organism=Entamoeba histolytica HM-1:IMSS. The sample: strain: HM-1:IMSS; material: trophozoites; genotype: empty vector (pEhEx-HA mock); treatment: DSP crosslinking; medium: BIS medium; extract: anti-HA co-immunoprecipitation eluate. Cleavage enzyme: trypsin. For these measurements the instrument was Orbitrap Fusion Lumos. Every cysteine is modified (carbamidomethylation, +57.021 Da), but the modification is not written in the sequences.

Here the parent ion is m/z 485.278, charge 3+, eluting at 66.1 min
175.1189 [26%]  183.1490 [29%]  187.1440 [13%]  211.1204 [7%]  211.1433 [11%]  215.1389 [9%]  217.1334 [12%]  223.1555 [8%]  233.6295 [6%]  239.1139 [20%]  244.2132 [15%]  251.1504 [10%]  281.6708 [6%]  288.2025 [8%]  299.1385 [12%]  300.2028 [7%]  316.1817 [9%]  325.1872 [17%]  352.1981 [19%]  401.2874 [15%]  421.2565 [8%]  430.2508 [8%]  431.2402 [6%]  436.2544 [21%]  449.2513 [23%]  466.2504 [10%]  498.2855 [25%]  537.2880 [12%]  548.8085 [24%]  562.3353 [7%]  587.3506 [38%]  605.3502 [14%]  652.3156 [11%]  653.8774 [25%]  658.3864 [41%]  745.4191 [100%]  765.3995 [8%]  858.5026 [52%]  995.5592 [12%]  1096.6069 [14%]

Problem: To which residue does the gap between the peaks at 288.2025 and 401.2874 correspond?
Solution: Gap: 113.0849 | Match: leucine or isoleucine (L/I) | Residue mass: 113.0841

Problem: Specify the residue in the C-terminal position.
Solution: Arginine, i.e. R.

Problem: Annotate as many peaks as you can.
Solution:
175.1189  y1
288.2025  y2
401.2874  y3
587.3506  y5
658.3864  y6
745.4191  y7
858.5026  y8
995.5592  y9
498.2855  y9++
1096.6069  y10
548.8085  y10++
605.3502  y11++
653.8774  y12++
436.2544  y12+++
217.1334  a2
183.1490  int PI-CO
187.1440  int IT-CO
211.1204  int TH-CO
211.1433  int PI
215.1389  int IT
223.1555  int HL-CO
239.1139  int TH
251.1504  int HL
352.1981  int ITH
449.2513  int PITH
562.3353  int PITHL

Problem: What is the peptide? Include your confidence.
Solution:
* FPITHLSAGELLR 0.99